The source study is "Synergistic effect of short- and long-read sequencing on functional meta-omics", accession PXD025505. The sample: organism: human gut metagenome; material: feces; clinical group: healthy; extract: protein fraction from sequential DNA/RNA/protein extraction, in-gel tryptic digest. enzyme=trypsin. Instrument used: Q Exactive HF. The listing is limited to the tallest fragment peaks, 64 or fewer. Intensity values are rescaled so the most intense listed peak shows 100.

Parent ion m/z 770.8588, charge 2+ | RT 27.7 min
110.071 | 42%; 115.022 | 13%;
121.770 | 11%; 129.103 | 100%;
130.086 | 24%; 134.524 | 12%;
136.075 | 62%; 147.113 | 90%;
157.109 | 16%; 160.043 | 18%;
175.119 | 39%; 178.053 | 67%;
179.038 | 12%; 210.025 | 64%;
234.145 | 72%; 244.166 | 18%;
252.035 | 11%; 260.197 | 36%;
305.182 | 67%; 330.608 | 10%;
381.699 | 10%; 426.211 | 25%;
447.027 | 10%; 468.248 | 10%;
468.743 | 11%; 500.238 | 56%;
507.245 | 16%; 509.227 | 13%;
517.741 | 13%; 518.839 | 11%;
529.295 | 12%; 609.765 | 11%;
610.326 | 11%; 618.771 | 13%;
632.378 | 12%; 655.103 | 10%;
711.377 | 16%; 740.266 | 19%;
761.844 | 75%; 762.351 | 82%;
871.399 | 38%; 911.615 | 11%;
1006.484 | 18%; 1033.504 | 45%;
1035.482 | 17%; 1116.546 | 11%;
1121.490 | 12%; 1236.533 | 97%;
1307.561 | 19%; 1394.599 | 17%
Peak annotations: 129.103 y1-H2O+ | 1236.533 b11+ | 147.113 y1+ | 762.351 prec-NH3++ | 761.844 prec-H2O++ | 234.145 y2+ | 305.182 y3+ | 136.075 imm(Y) | 871.399 b8+ | 426.211 b4+ | 130.086 y1-NH3+ | 1307.561 b12+ | 1394.599 b13+ | 507.245 y5+ | 711.377 b7+ | 618.771 b11++ | 517.741 b9++ | 509.227 b9-NH3++ | 1121.490 b10+ | 610.326 b6+ | 609.765 b11-H2O++
Possible sequences:
1. RPGDIATC(cam)YSDASK | 0.99
Calculated mass: 1539.6988 Da | Mass error: +2.8 ppm | Cleavages seen: 9 of 13 | Neutral mass: 1539.703 Da